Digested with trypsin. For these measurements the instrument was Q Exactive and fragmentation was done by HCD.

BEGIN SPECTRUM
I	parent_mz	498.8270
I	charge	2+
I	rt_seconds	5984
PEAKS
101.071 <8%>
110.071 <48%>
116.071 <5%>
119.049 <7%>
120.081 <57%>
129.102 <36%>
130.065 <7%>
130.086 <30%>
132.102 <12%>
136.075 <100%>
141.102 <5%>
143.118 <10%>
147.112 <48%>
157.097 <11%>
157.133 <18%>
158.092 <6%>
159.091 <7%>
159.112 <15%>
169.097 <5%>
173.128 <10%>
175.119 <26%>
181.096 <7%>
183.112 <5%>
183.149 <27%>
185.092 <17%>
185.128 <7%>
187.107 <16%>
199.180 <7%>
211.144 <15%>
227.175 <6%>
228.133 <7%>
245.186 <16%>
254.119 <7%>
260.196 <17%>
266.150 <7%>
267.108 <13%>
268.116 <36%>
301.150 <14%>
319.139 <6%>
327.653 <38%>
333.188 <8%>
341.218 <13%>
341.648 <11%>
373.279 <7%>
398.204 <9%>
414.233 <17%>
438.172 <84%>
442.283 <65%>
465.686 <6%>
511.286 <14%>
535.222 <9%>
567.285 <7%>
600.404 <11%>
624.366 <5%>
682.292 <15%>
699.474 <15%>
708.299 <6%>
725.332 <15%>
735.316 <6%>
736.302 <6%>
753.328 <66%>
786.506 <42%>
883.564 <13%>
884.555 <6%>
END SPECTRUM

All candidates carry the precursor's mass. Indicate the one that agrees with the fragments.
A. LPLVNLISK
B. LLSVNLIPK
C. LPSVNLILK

Candidate C.

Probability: 99%
Fragment assignments:
ion	m/z
y1	147.11
y2	260.20
y3	373.28
y5	600.40
y6	699.47
y7	786.51
y8	883.56
y8^2	442.28
b2	211.14
b5	511.29
b6	624.37
y1-H2O	129.10
y1-NH3	130.09
a2	183.15
int(SVN)	301.15
int(NLI)	341.22
int(PSVN)	398.20
int(SVNL)	414.23